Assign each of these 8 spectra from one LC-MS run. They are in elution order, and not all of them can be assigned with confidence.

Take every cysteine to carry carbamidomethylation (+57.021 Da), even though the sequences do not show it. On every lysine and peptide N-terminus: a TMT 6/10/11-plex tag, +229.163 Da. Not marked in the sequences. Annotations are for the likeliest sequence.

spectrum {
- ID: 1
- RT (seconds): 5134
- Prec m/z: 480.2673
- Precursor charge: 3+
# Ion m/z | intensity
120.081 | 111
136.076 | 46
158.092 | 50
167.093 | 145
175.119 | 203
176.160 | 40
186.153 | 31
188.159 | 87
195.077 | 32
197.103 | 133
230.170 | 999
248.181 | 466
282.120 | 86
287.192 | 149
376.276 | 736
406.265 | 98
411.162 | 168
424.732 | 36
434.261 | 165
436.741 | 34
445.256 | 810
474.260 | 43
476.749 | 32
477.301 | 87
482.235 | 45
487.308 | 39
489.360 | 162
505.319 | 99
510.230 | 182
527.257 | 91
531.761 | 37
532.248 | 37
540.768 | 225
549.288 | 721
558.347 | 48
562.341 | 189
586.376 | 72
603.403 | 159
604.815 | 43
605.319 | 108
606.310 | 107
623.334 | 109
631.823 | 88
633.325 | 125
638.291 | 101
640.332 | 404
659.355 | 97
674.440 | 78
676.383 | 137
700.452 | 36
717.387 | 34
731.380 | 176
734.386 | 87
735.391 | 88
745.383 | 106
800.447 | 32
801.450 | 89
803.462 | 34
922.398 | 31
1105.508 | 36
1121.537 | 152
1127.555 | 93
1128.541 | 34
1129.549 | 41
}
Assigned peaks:
mz,ion
376.28,y1
505.32,y2
562.34,y3
676.38,y4
445.26,y6 2+
287.19,b1
434.26,b2
549.29,b3
606.31,b4
531.76,b8 2+
487.31,y2-H2O
659.36,y4-NH3
436.74,y6-NH3 2+
745.38,b5-NH3
406.27,a2
474.26,precursor-NH3 3+
120.08,imm(F)
230.17,tag ion
First choice: GFDGRNGEK with an M+1 precursor
Confidence in the match: 0.99
Protein match: Collagen alpha-1(III) chain (COL3A1, P02461)
Position in protein: 267-275
Order not shown by the fragments: none

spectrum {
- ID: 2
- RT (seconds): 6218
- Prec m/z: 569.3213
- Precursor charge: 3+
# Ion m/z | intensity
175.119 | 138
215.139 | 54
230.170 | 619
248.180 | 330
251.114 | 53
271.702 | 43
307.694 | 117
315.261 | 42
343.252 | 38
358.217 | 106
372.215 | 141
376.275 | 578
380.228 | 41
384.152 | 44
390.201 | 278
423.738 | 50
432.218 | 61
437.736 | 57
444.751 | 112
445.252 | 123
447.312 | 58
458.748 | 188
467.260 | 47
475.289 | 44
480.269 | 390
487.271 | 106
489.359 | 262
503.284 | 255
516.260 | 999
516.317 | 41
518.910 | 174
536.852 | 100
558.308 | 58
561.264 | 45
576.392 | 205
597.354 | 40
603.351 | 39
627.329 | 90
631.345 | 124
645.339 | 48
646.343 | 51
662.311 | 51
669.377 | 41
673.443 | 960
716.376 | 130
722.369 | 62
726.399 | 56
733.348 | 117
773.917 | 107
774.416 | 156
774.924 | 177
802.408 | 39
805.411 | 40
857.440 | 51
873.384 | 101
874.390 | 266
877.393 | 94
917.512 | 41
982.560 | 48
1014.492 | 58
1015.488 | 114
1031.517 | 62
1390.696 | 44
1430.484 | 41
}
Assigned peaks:
mz,ion
376.28,y1
489.36,y2
576.39,y3
673.44,y4
917.51,y6
390.20,b1
503.28,b2
631.35,b3
458.75,b5 2+
1031.52,b6
516.26,b6 2+
1014.49,b6-NH3
475.29,a2
603.35,a3
230.17,tag ion
1015.49,b6-NH3 isotope
First choice: CLQREDPSLK with an M+2 precursor
Confidence in the match: 0.99
Protein match: Ribosome-releasing factor 2, mitochondrial (GFM2, Q969S9)
Position in protein: 511-520
Order not shown by the fragments: none

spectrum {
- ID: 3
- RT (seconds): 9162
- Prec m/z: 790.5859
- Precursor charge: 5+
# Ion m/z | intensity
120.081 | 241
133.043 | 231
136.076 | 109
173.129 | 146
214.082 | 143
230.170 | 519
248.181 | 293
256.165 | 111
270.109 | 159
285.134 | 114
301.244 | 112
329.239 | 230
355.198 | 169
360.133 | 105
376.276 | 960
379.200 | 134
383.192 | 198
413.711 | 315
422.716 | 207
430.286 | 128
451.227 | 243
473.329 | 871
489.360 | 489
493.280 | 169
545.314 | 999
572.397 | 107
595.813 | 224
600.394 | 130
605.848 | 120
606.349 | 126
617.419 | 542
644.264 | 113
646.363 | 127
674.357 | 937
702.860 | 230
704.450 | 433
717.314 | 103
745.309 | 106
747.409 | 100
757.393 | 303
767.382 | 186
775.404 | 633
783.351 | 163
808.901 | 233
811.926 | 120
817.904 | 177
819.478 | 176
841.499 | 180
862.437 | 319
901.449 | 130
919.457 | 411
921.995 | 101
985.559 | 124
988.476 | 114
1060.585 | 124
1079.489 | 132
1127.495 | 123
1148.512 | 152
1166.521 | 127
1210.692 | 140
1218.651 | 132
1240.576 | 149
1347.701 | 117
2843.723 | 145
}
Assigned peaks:
mz,ion
376.28,y1
489.36,y2
617.42,y3
704.45,y4
819.48,y5
329.24,b1
430.29,b2
545.31,b3
674.36,b4
775.40,b5
862.44,b6
919.46,b7
1079.49,b8
1166.52,b9
600.39,y3-NH3
1060.59,y8-CH4SO
1218.65,y10-CH4SO
757.39,b5-H2O
901.45,b7-H2O
1148.51,b9-H2O
301.24,a1
646.36,a4
747.41,a5
270.11,internal-PDG
285.13,internal-FH
360.13,internal-CAQ
383.19,internal-PDGL
120.08,imm(F)
133.04,imm(C(cam))
230.17,tag ion
First choice: VTDETSGCSLTCAQFHPDGLIFGTGTM[Oxidation]DSQIK with an M+1 precursor
Confidence in the match: 0.75
Next best: VTDETSGCSLTCAQFHP[Oxidation]DGLIFGTGTMDSQIK with an M+1 precursor (confidence 0.15)
Protein match: Pre-mRNA-processing factor 19 (PRPF19, Q9UMS4)
Position in protein: 344-375

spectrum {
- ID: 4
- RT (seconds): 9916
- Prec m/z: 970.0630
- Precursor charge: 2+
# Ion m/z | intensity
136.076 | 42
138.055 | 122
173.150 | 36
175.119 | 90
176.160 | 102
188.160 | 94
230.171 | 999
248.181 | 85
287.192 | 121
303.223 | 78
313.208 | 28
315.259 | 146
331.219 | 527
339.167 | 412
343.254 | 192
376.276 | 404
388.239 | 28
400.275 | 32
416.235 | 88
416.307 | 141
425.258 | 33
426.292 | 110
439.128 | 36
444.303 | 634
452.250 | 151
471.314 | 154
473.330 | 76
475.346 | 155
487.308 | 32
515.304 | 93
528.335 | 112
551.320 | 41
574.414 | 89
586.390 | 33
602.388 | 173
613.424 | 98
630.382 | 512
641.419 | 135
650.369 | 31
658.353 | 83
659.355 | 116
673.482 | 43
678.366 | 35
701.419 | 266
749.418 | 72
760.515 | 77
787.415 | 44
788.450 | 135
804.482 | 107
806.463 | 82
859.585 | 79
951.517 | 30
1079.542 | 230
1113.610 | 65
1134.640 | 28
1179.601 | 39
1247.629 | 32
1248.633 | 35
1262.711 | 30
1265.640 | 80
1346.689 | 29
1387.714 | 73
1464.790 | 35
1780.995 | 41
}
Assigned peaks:
mz,ion
376.28,y1
475.35,y2
574.41,y3
673.48,y4
760.52,y5
859.59,y6
1134.64,y8
343.25,b1
471.31,b2
528.34,b3
641.42,b4
804.48,b5
1079.54,b7
1265.64,b9
1247.63,b9-H2O
1346.69,b10-H2O
315.26,a1
613.42,a4
439.13,internal-YCD
136.08,imm(Y)
230.17,tag ion
1248.63,b9-H2O isotope
First choice: LQGLYCDVSVVVK with an M+1 precursor
Confidence in the match: 0.99
Protein match: Nucleus accumbens-associated protein 1 (NACC1, Q96RE7)
Position in protein: 25-37
Order not shown by the fragments: C6-D7

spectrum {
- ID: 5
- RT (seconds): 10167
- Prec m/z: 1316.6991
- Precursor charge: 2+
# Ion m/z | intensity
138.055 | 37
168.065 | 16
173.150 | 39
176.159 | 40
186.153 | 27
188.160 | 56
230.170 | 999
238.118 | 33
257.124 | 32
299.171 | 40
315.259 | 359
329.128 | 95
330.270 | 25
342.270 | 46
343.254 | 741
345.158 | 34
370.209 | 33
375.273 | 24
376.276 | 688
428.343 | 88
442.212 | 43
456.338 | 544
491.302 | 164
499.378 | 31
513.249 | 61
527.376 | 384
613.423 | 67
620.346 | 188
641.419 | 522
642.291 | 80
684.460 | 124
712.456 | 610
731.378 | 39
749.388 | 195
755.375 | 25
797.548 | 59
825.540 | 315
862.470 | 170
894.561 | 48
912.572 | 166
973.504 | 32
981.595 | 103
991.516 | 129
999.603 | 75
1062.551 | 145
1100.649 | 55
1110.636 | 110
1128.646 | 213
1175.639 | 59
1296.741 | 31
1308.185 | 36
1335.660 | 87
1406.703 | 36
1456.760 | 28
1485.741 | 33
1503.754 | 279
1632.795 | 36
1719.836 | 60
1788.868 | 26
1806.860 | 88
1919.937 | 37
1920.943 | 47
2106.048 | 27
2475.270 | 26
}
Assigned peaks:
mz,ion
376.28,y1
491.30,y2
620.35,y3
749.39,y4
862.47,y5
991.52,y6
1062.55,y7
1175.64,y8
1335.66,y9
1406.70,y10
1503.75,y11
1632.80,y12
1719.84,y13
1806.86,y14
1919.94,y15
343.25,b1
456.34,b2
527.38,b3
641.42,b4
712.46,b5
825.54,b6
912.57,b7
999.60,b8
1128.65,b9
1296.74,b11
1456.76,b12
731.38,y4-H2O
973.50,y6-H2O
1485.74,y11-H2O
894.56,b7-H2O
981.60,b8-H2O
1110.64,b9-H2O
315.26,a1
428.34,a2
499.38,a3
613.42,a4
684.46,a5
797.55,a6
1100.65,a9
257.12,internal-ANA
299.17,internal-IAN
329.13,internal-PAC
345.16,internal-ACL
370.21,internal-IANA
442.21,internal-PACL
513.25,internal-PACLA
642.29,internal-PACLAE
230.17,tag ion
1920.94,y15 isotope
First choice: IIANALSSEPACLAEIEEDK with an M+1 precursor
Confidence in the match: 0.99
Protein match: DNA-dependent protein kinase catalytic subunit (PRKDC, P78527)
Position in protein: 3336-3355
Order not shown by the fragments: none

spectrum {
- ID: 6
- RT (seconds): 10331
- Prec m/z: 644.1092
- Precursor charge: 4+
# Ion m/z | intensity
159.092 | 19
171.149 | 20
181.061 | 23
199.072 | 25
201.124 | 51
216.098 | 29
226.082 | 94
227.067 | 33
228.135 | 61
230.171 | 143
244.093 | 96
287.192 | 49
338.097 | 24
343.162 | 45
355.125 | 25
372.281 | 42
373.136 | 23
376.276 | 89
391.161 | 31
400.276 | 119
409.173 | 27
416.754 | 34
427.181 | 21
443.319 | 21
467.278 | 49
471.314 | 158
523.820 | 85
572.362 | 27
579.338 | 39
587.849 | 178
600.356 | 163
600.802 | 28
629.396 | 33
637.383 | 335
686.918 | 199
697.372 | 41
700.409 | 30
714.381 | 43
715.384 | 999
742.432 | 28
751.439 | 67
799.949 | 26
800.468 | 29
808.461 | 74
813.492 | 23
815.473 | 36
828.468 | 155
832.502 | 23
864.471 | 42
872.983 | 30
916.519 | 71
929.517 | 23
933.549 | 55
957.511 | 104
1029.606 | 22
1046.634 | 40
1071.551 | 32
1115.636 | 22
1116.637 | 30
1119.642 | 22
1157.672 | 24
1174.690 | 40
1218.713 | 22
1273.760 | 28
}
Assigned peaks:
mz,ion
376.28,y1
832.50,y4
416.75,y4 2+
933.55,y5
467.28,y5 2+
1046.63,y6
523.82,y6 2+
1174.69,y7
587.85,y7 2+
1273.76,y8
637.38,y8 2+
686.92,y9 2+
751.44,y10 2+
808.46,y11 2+
872.98,y12 2+
929.52,y13 2+
287.19,b1
400.28,b2
471.31,b3
600.36,b4
715.38,b5
828.47,b6
957.51,b7
1071.55,b8
629.40,y3-NH3
815.47,y4-NH3
916.52,y5-NH3
1029.61,y6-NH3
1157.67,y7-NH3
579.34,y7-NH3 2+
742.43,y10-H2O 2+
799.95,y11-NH3 2+
864.47,y12-NH3 2+
697.37,b5-H2O
372.28,a2
443.32,a3
572.36,a4
800.47,a6
216.10,internal-EN-CO
226.08,internal-EN-H2O
228.14,internal-VQ
244.09,internal-EN
343.16,internal-NEV
355.13,internal-ENE-H2O
373.14,internal-ENE
159.09,imm(W)
230.17,tag ion
First choice: GLAEDIENEVVQITWNRK with an M+1 precursor
Confidence in the match: 0.99
Protein match: 116 kDa U5 small nuclear ribonucleoprotein component (EFTUD2, Q15029)
Position in protein: 695-712
Order not shown by the fragments: W15-R17

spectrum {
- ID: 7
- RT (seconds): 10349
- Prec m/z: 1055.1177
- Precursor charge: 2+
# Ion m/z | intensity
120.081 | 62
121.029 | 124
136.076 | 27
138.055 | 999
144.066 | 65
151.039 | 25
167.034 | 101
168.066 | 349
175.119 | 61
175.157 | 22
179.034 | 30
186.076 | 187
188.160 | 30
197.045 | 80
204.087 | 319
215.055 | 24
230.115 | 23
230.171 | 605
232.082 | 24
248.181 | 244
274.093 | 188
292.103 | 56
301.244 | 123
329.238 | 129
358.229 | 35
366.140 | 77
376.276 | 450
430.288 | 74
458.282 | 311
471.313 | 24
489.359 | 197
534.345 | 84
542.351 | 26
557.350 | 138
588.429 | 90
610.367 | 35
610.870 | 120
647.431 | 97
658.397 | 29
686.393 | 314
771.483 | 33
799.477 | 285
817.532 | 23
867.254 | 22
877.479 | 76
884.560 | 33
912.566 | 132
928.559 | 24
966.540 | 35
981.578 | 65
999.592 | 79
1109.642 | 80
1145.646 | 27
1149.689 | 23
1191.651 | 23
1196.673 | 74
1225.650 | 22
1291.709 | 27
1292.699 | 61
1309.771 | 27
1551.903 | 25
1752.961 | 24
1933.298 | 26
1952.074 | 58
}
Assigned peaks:
mz,ion
376.28,y1
489.36,y2
588.43,y3
817.53,y5
1109.64,y7
1196.67,y8
329.24,b1
458.28,b2
557.35,b3
686.39,b4
799.48,b5
912.57,b6
999.59,b7
1291.71,b9
928.56,y6-H2O
981.58,b7-H2O
301.24,a1
430.29,a2
658.40,a4
771.48,a5
884.56,a6
136.08,imm(Y)
230.17,tag ion
First choice: VEVELLSYETQVLK with an M+1 precursor
Confidence in the match: 0.99
Protein match: Dystonin (DST, Q03001)
Position in protein: 5738-5751
Order not shown by the fragments: Y8-E9, T10-Q11

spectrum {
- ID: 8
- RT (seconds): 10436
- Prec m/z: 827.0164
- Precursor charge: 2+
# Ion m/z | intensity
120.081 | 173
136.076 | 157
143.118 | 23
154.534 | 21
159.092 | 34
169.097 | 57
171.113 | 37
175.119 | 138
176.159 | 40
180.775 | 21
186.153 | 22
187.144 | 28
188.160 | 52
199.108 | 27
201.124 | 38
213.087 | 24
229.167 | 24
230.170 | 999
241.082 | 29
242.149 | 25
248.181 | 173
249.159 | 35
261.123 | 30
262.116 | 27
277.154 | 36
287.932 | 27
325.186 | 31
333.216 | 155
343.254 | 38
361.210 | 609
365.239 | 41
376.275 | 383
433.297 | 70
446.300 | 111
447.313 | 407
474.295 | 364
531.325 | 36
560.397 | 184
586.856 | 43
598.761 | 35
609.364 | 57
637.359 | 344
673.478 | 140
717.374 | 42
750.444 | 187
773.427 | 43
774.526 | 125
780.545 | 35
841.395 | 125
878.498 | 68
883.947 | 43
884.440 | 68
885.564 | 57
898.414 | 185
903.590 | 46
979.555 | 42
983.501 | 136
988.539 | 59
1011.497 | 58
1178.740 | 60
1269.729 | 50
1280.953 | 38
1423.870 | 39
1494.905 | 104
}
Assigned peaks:
mz,ion
376.28,y1
447.31,y2
560.40,y3
673.48,y4
774.53,y5
1178.74,y8
361.21,b1
474.30,b2
637.36,b3
750.44,b4
878.50,b5
979.56,b6
885.56,y6-NH3
333.22,a1
446.30,a2
609.36,a3
242.15,internal-LQ
249.16,internal-IY-CO
277.15,internal-IY
136.08,imm(Y)
230.17,tag ion
First choice: MIYLQTLLAK with an M+1 precursor
Confidence in the match: 0.99
Protein match: Breakpoint cluster region protein (BCR, P11274)
Position in protein: 56-65
Order not shown by the fragments: none

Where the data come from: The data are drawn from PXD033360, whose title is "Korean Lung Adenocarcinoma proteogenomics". Derived from Homo sapiens. Conditions of this sample: material: lung tissue; clinical group: never-smoker lung adenocarcinoma without EGFR or ALK alteration; extract: tryptic peptides, high-pH reversed-phase fraction, global proteome; fraction: 16. enzyme=trypsin. These are HCD spectra acquired on Q Exactive.